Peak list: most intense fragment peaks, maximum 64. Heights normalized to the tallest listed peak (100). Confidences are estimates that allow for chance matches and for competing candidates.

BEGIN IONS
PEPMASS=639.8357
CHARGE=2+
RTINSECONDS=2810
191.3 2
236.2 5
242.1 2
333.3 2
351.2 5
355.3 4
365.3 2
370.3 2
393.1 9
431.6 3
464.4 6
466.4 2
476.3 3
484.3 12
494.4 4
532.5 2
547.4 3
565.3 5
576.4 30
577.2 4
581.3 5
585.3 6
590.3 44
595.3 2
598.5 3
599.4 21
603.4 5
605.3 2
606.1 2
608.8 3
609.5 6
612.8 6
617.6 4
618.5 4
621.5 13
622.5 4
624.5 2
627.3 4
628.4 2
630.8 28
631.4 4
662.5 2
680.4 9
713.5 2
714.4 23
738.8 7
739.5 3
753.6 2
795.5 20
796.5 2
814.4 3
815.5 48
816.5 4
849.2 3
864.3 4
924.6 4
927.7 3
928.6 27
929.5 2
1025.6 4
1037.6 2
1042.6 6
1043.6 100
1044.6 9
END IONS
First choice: VK[Label:13C(6)15N(2)]DLTDDELGR[Label:13C(6)15N(4)] [very high]
Modifications: a heavy SILAC label on K2 and a heavy SILAC label on R11
Chemical formula: C40[13C]12H89N9[15N]6O21
Calculated mass: 1277.6582 Da
Precursor error: -1.1 ppm
Share of listed intensity explained: 69%
Species: Staphylococcus aureus
Neutral mass: 1277.657 Da
Residues whose order the peaks leave open: G10-R11
Ion assignments: y(2) (242.1) | y(3) (355.3) | y(4) (484.3) | y(5) (599.4) | y(6) (714.4) | y(7) (815.5) | y(8) (928.6) | y(9) (1043.6) | y(10)++ (590.3) | b(2) (236.2) | b(3) (351.2) | b(4) (464.4) | b(6) (680.4) | b(7) (795.5) | b(8) (924.6) | b(9) (1037.6) | y(4)-H2O (466.4) | y(9)-H2O (1025.6) | b(3)-H2O (333.3) | b(5)-H2O (547.4) | parent-H2O++ (630.8) | b(7) M+1 (796.5) | y(7) M+1 (816.5) | y(8) M+1 (929.5) | y(9) M+1 (1044.6)

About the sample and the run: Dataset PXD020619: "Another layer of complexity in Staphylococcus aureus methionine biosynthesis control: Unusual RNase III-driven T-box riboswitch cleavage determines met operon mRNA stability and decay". The sample was obtained from Staphylococcus aureus subsp. aureus str. Newman. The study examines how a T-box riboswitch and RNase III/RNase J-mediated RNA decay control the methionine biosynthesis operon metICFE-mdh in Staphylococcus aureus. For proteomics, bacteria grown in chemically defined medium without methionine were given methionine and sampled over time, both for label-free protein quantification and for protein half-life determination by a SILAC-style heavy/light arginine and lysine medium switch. Protease for the digest: trypsin. Fragmentation by CID. Fragments were measured at unit resolution, so match them within 0.5 m/z.